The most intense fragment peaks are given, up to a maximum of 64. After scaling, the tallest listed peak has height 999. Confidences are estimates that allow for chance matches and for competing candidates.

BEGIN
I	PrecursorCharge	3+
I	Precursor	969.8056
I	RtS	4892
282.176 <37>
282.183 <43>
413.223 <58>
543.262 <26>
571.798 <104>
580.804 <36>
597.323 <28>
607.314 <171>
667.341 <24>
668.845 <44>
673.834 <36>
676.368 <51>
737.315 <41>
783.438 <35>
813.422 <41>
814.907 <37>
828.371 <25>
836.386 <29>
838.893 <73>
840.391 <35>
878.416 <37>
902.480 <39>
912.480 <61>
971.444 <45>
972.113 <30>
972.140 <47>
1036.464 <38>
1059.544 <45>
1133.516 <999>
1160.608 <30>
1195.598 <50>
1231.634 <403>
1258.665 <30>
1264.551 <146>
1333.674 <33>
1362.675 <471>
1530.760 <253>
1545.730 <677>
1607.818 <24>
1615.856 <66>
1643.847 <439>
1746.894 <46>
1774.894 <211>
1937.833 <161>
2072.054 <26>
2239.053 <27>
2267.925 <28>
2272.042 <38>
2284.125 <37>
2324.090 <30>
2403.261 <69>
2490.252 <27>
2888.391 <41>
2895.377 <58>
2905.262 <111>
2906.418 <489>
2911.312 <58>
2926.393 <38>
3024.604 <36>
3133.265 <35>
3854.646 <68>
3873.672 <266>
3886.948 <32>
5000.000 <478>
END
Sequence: KLAGDANLEFTAMPALMPAEVQMDSEK
Chance of being right: 90%
Alternative assignments: none close
Formula: C125H203N31O42S3; Intensity explained: 62%; Backbone bonds with an ion: 12 of 26; Order not shown by the fragments: K1-L8, P14-A15, A19-E20, Q22-K27
Annotated peaks: 1133.516 y10, 1545.730 y14, 1362.675 b13, 1643.847 b16, 1231.634 b12, 1530.760 b15, 1774.894 b17, 607.314 b12-H2O++, 1264.551 y11, 571.798 b11-H2O++, 838.893 y15++, 1615.856 a16, 912.480 b9, 413.223 int(MPAL), 1746.894 a17, 1059.544 b10, 282.183 int(PAL), 737.315 y6, 813.422 b16-H2O++, 1036.464 y9, 580.804 b11++, 783.438 b8, 1160.608 b11, 836.386 y7

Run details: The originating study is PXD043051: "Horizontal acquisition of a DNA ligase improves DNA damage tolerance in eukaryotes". Sample origin: Adineta vaga. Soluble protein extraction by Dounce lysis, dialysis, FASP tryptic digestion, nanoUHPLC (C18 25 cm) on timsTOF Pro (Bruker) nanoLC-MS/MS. Sample conditions: material: whole animal soluble protein extract. The protease here was trypsin. Recorded on timsTOF Pro.